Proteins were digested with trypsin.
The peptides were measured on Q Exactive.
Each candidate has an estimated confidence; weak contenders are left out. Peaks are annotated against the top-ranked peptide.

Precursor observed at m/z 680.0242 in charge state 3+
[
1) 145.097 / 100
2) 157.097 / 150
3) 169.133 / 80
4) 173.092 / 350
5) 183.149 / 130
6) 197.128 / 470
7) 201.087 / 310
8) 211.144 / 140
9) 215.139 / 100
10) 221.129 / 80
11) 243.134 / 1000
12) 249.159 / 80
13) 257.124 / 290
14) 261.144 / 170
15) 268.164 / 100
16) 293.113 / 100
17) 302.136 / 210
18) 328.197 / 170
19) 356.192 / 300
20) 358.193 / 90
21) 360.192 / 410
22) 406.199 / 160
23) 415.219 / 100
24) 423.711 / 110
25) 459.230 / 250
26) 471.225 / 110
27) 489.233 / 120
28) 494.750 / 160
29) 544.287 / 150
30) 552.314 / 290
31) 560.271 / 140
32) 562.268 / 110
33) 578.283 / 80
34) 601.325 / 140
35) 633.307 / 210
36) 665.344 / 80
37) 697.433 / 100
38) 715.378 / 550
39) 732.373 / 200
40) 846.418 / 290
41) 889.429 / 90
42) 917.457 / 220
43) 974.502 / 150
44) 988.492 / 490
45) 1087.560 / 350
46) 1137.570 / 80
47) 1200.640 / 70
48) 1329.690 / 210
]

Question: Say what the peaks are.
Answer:
m/z 243.134: y2-H2O
m/z 715.378: b8
m/z 988.492: b11
m/z 197.128: int PV
m/z 360.192: int PVY
m/z 173.092: int TA
m/z 1087.560: b12
m/z 201.087: int AE
m/z 356.192: b5
m/z 257.124: int GAGA
m/z 552.314: b7
m/z 846.418: b9
m/z 917.457: b10
m/z 302.136: int TAE
m/z 633.307: int PVYMAA
m/z 1329.690: b14
m/z 261.144: y2
m/z 328.197: a5
m/z 406.199: int LEY
m/z 157.097: b2
m/z 562.268: int PVYMA
m/z 145.097: int TA-CO
m/z 215.139: int LT
m/z 268.164: int APV
m/z 293.113: int EY
m/z 415.219: y4-H2O
m/z 169.133: int PV-CO
m/z 1200.640: b13

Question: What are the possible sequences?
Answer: VGAGAPVYMAAVLEYLTAEI (almost certain)

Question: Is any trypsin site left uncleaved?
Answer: Missed cleavages: none.

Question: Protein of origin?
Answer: Histone H2A type 2-A (Hist2h2aa1, Q6GSS7), residues 44 to 63; number of other genes with the same peptide: 2.

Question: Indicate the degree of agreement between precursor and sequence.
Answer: The computed m/z is 680.0237; the error is therefore +0.7 ppm.